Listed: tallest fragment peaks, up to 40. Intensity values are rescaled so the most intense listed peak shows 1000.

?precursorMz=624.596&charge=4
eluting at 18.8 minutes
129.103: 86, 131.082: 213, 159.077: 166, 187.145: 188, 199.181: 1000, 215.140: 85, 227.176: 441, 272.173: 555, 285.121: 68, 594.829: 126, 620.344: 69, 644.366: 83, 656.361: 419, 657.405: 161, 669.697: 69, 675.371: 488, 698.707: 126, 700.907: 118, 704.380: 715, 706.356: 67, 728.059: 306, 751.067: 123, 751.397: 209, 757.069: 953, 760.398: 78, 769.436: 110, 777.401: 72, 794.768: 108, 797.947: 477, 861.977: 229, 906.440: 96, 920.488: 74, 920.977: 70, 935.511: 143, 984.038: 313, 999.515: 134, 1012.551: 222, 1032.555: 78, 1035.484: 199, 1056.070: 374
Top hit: ILSASGPFQGHLVRPYDKKEPR
Confidence in the match: 99%
Modifications: none; Monoisotopic mass: 2494.3445 Da; Bonds covered: 15 of 21; Protein match: Heterodisulfide reductase subunit A (SAMN02745219_00967, A0A1M6DM15); Neutral mass: 2494.355 Da
What each peak is: 131.082 [internal-SA-CO], 159.077 [internal-SA], 199.181 [a2], 227.176 [b2], 272.173 [y2], 594.829 [y9++], 620.344 [precursor-NH3++++], 644.366 [y10++], 656.361 [b18+++], 657.405 [y5], 675.371 [y17+++], 700.907 [y11++], 704.380 [y18+++], 728.059 [y19+++], 757.069 [y20+++], 769.436 [y12++], 794.768 [y21+++], 797.947 [y13++], 861.977 [y14++], 984.038 [b18++], 1012.551 [y17++], 1032.555 [y8], 1056.070 [y18++]
Likely interfering peptide: TLEEAMQVSNK, 2+, precursor 625.31. Ions: 215.140 [b2], 706.356 [y6], 777.401 [y7], 906.440 [y8], 1035.484 [y9]

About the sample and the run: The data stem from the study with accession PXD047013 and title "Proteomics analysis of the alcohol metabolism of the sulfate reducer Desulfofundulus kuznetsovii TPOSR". Origin (species): Desulfofundulus sp. TPOSR. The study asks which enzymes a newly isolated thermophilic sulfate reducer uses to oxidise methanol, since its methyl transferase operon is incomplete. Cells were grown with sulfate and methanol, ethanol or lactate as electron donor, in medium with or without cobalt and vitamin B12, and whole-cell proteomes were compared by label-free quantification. Conditions of this sample: strain: TPOSR (DSM 110707); genome: GCF_011393055.1; material: cells; treatment: lactate (20 mM) as electron donor; time: mid-exponential phase. The proteins had been digested by trypsin. The mass spectrometer used was Orbitrap Exploris 480, with HCD as the fragmentation method.